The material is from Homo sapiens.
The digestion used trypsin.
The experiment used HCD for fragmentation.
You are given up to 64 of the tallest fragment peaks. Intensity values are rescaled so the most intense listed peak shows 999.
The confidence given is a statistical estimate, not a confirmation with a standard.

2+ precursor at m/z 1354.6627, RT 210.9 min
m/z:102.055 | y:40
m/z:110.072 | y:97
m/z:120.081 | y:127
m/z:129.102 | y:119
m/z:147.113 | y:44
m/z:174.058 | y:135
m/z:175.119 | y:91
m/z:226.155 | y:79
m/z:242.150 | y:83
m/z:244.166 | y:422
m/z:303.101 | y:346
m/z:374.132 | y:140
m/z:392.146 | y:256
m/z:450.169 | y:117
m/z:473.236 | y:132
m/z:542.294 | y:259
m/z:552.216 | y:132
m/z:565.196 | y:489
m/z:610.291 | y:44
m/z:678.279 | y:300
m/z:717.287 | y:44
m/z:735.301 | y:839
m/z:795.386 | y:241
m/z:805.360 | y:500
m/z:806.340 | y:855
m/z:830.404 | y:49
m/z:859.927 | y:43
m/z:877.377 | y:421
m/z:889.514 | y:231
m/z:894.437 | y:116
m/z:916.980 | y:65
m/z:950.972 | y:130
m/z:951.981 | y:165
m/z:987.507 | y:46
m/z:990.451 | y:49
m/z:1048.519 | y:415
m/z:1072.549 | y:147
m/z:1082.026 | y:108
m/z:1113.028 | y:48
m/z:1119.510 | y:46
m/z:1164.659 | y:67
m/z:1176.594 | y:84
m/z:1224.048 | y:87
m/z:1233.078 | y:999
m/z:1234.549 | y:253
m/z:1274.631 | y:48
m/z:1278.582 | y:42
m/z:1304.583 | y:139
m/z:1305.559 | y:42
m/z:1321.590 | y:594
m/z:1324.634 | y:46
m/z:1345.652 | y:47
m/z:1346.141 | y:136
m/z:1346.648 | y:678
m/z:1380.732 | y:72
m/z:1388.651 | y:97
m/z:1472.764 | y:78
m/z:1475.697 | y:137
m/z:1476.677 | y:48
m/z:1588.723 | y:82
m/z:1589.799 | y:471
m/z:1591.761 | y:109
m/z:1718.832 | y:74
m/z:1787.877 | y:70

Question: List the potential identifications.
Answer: (ac)-MEFDLGAALEPTSQKPGVGAGHGGDPK (high)

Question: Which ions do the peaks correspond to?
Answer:
102.06  immonium E
110.07  immonium H
120.08  immonium F
129.10  y1-H2O
147.11  y1
174.06  b1
226.16  y2-H2O
242.15  internal LGA
244.17  y2
303.10  b2
374.13  internal EFD-H2O
392.15  internal EFD
450.17  b3
473.24  y5
542.29  internal PTSQK
565.20  b4
610.29  y6
678.28  b5
717.29  b6-H2O
735.30  b6
795.39  y9
806.34  b7
859.93  y18++
877.38  b8
894.44  y10
951.98  y20++
987.51  y21++
990.45  b9
1048.52  y12
1072.55  y23++
1119.51  b10
1176.59  y13
1224.05  b25-H2O++
1233.08  b25++
1345.65  prec-H2O++
1346.14  prec-NH3++
1475.70  y16-NH3
1589.80  y17
1718.83  y18